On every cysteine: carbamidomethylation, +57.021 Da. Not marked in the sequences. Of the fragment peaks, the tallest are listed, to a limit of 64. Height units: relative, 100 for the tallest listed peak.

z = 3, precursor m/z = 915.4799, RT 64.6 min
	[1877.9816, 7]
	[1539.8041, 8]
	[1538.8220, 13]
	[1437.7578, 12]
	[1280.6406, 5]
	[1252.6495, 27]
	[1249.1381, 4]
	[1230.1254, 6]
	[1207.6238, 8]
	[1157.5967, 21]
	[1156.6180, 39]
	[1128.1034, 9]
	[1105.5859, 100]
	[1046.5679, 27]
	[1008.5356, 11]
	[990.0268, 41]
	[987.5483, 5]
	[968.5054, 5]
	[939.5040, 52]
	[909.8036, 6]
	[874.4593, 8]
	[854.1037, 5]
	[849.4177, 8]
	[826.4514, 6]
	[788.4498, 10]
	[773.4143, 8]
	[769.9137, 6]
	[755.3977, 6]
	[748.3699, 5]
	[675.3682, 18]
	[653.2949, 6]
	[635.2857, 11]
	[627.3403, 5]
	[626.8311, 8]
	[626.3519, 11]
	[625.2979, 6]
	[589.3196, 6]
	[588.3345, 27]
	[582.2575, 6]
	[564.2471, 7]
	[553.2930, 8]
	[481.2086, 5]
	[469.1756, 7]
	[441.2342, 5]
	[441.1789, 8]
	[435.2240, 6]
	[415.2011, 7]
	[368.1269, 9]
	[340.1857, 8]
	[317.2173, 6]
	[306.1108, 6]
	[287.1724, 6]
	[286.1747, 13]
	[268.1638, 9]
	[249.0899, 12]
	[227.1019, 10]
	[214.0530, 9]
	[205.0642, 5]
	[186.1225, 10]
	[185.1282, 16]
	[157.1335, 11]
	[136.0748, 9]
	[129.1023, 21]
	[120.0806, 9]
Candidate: LATM(ox)GYITPEITGKFPGYLSP(ox)SAGLK - 0.70
Interpreted peaks: y11 (1105.5859); y18++ (939.5040); y19++ (990.0268); y22++ (1156.6180); y12 (1252.6495); y20++ (1046.5679); y6 (588.3345); y1-H2O (129.1023); y7 (675.3682); b2 (185.1282); b3 (286.1747); y15 (1538.8220); internal TM(ox) (249.0899); y14 (1437.7578); a2 (157.1335); y10 (1008.5356); internal PEITGK (626.3519); b6-H2O (635.2857); internal PE (227.1019); internal GK (186.1225); y8 (788.4498); internal M(ox)GY (368.1269); y21++ (1128.1034); imm F (120.0806); b3-H2O (268.1638); imm Y (136.0748); y11++ (553.2930); b8-H2O (849.4177); y12++ (626.8311); internal PEI (340.1857); b4-H2O (415.2011); internal TM(ox)GY (469.1756); y18 (1877.9816); internal TGK (287.1724); y16++ (826.4514); a6 (625.2979); precursor-NH3+++ (909.8036); y3 (317.2173); y15++ (769.9137); internal TM(ox)G (306.1108); b6 (653.2949); internal GYIT (435.2240); y23++ (1230.1254); b7-H2O (748.3699); internal ITPE (441.2342); internal M(ox)GYI (481.2086); internal M(ox)G (205.0642); y24+++ (854.1037); y24++ (1280.6406)

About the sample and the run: Proteins were proteolysed with trypsin. Peptide fragmentation: HCD.